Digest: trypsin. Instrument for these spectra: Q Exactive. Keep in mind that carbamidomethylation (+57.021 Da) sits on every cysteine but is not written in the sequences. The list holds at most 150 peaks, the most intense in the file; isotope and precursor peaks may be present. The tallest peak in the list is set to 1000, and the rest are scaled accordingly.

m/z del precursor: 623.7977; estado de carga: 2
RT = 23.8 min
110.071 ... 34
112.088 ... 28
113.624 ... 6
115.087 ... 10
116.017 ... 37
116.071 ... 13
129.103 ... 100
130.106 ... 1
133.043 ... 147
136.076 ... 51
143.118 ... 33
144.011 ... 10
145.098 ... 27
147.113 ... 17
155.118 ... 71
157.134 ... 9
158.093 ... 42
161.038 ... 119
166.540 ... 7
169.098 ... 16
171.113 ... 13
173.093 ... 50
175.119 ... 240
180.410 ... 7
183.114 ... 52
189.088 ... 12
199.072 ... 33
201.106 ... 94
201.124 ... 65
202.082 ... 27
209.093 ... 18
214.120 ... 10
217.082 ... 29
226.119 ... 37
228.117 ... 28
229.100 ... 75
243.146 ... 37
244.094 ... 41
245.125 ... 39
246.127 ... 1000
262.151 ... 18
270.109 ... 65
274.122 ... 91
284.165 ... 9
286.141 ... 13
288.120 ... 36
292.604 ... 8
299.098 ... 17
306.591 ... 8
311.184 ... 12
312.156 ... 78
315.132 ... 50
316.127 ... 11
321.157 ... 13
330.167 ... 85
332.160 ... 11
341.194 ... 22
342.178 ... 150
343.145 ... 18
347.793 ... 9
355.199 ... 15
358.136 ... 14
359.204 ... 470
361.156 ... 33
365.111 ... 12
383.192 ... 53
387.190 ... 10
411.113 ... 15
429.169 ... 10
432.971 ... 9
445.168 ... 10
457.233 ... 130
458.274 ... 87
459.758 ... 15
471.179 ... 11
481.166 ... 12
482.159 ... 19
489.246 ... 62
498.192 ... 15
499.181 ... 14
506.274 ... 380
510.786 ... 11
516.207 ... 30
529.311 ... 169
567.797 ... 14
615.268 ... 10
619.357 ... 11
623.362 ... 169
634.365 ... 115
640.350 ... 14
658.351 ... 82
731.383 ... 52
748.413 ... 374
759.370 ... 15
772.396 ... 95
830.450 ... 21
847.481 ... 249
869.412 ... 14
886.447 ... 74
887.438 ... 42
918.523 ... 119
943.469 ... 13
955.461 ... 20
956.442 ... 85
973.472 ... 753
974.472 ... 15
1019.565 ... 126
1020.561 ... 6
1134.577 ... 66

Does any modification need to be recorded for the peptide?
No, none to report.

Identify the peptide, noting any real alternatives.
CISNNEAVPSR (high)

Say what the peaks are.
112.09 = imm R-NH3, 133.04 = a1, 143.12 = int AV-CO, 158.09 = y1-NH3, 171.11 = int AV, 175.12 = y1, 183.11 = int IS-H2O, 201.12 = int IS, 202.08 = int SN, 244.09 = int NE, 245.13 = y2-NH3, 246.13 = a2, 262.15 = y2, 274.12 = b2, 315.13 = int NEA, 316.13 = int SNN, 341.19 = y3-H2O, 342.18 = y3-NH3, 343.15 = b3-H2O, 355.20 = int AVPS, 358.14 = int NNE, 359.20 = y3, 361.16 = b3, 445.17 = int SNNE, 458.27 = y4, 529.31 = y5, 640.35 = y6-H2O, 658.35 = y6, 772.40 = y7, 869.41 = y8-NH3, 886.45 = y8, 955.46 = y9-H2O, 956.44 = y9-NH3, 973.47 = y9, 974.47 = y9 M+1
Another precursor seems to contribute: IDTAVNKPAYR (2+, m/z 624.34): 330.17 = b3, 506.27 = y4, 634.37 = y5, 748.41 = y6, 847.48 = y7, 918.52 = y8, 1019.57 = y9